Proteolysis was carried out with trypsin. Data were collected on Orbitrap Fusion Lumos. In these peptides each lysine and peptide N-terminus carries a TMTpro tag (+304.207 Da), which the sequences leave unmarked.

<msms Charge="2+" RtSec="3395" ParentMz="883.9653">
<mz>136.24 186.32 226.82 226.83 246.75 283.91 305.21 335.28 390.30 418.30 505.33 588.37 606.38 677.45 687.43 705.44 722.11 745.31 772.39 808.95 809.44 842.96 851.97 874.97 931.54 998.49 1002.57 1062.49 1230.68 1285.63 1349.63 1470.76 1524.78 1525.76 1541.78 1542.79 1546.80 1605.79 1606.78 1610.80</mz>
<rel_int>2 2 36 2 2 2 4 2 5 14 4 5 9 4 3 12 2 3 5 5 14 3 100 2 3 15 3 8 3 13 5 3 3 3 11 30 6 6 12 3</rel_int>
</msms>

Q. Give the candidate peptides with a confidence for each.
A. ISTVPEAVEM[+15.9949]QSR
Confidence: confident

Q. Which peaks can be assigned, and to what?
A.
mz,ion
305.21,cleaved tag
390.30,a1
418.30,b1
505.33,b2
588.37,b3-18
606.38,b3
677.45,a4
687.43,b4-18
705.44,b4
772.39,y7-64
851.97,p-64^2
874.97,p-18^2
931.54,b6
998.49,y9-64
1002.57,b7
1062.49,y9
1230.68,b9
1285.63,y12-64
1349.63,y12